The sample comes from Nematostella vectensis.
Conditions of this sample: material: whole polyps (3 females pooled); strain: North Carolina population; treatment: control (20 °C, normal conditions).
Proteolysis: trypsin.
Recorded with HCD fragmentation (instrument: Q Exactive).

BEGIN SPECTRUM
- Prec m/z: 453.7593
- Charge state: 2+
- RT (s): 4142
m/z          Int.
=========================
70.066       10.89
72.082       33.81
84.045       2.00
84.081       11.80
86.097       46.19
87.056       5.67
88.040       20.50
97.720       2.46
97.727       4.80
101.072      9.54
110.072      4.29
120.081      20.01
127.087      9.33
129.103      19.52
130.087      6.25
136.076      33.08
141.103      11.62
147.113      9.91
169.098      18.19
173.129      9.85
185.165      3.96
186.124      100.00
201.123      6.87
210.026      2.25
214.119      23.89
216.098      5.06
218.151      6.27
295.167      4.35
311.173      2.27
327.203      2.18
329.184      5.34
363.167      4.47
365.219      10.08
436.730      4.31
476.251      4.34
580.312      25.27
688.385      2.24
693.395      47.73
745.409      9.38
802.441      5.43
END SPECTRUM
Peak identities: 147.11 = y(1) | 218.15 = y(2) | 365.22 = y(3) | 580.31 = y(5) | 693.40 = y(6) | 214.12 = b(2) | 327.20 = b(3) | 129.10 = y(1)-H2O | 130.09 = y(1)-NH3 | 201.12 = y(2)-NH3 | 476.25 = y(4)-NH3 | 87.06 = a(1) | 186.12 = a(2) | 216.10 = int SQ | 311.17 = int LSQ-H2O | 329.18 = int LSQ | 363.17 = int SQF | 72.08 = imm. V | 84.05 = imm. Q-NH3 | 84.08 = imm. K-NH3 | 86.10 = imm. L/I | 101.07 = imm. Q | 120.08 = imm. F
Match: NVLSQFAK (confidence 0.99)
Elemental formula: C41H67N11O12
Calculated monoisotopic mass: 905.4971 Da
Explained intensity: 72%
Cleavages seen: 5 of 7
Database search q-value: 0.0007
Protein: protein disulfide-isomerase (NEMVEDRAFT_v1g239368, A7RMG9)
Taxon: Nematostella vectensis
Observed mass: 905.504 Da